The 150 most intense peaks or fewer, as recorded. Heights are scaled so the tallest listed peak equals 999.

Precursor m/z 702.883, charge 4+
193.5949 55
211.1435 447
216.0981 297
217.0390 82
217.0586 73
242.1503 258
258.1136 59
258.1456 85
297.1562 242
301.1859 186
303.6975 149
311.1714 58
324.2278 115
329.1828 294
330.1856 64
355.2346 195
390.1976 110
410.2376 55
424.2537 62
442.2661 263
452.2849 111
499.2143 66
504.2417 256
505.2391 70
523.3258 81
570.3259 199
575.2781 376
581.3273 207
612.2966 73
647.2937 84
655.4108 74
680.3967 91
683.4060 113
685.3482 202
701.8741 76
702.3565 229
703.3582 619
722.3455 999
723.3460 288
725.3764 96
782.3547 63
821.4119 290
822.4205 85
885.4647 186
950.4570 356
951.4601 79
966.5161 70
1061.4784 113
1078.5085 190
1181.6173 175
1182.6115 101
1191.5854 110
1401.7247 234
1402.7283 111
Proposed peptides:
1. SAGLIQISDPAQLLPIIQEVFANNEK (confidence 99%)
Elemental formula: C126H206N32O40; Monoisotopic mass: 2807.5069 Da; Share of listed intensity explained: 79%; Bonds covered: 16 of 25; Neutral mass: 2807.503 Da; Order not fixed by the main ion series: S1-G3, S8-D9, P10-Q12, P15-I16, N24-K26
Fragment ions:
722.35	y6+
211.14	internal LP
575.28	y5+
950.46	y8+
216.10	b3+
329.18	b4+
821.41	y7+
723.35	y6+ M+1
442.27	b5+
242.15	internal IQ
504.24	y4+
297.16	internal PAQ
1401.72	y12+
581.33	internal PIIQE
570.33	b6+
355.23	internal LIQ
1078.51	y9+
301.19	a4+
885.46	b9+
1181.62	b12+
324.23	internal LLP
1061.48	y9-NH3+
683.41	b7+
452.28	internal QLLP
1402.73	y12+ M+1
1191.59	y10+
390.20	y3+
1182.61	b12+ M+1
680.40	internal PIIQEV
822.42	y7+ M+1
258.15	y2-H2O+
523.33	internal PAQLL
951.46	y8+ M+1
655.41	a7+
330.19	b4+ M+1
424.25	b5-H2O+
311.17	b4-H2O+
410.24	internal PAQL

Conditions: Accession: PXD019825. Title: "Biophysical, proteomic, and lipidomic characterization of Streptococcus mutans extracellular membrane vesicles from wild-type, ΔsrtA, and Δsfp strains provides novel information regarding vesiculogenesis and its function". The sample under study is from Streptococcus mutans serotype C. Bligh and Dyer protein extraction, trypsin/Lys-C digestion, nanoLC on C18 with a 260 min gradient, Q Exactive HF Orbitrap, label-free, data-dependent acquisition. The sample: material: cytoplasmic membrane; medium: Terleckyj defined medium; genotype: srtA deletion. enzyme=trypsin. The measurements were made on Q Exactive HF.